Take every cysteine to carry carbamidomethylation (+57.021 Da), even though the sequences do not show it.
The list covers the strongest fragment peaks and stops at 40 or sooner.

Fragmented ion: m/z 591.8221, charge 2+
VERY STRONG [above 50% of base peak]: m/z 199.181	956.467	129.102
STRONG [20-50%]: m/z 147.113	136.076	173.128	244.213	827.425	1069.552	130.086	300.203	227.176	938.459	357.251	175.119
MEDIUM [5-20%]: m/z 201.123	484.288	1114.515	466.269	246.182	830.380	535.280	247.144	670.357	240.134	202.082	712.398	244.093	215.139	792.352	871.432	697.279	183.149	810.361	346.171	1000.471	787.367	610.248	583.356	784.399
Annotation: 147.113 -> y1 +K | 484.288 -> y4 +HSL | 583.356 -> y5 +V | 712.398 -> y6 +E | 827.425 -> y7 +D | 956.467 -> y8 +E | 1069.552 -> y9 +I | 535.280 -> y9²⁺ | 227.176 -> b2 +II | 129.102 -> y1-H2O | 130.086 -> y1-NH3 | 938.459 -> y8-H2O | 199.181 -> a2 | 173.128 -> int SL-CO | 201.123 -> int SL
Assignment: IIEDEVHSLK 99%
Elemental formula: C52H87N13O18; Calculated mass: 1181.6292 Da; Precursor mass error: +0.4 ppm; Explained intensity: 58%; Bond coverage: 7 of 9; Source protein: Eukaryotic translation initiation factor 3 subunit C N-terminal domain-containing protein (EHI_140610, C4M3N3); Location: 282-291; Observed mass: 1181.630 Da; Residues the ladder does not order: H7-L9

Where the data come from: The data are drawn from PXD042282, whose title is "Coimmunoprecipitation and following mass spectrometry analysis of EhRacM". The sample comes from Entamoeba histolytica HM-1:IMSS. Digestion protease: trypsin. Instrument | Orbitrap Fusion Lumos.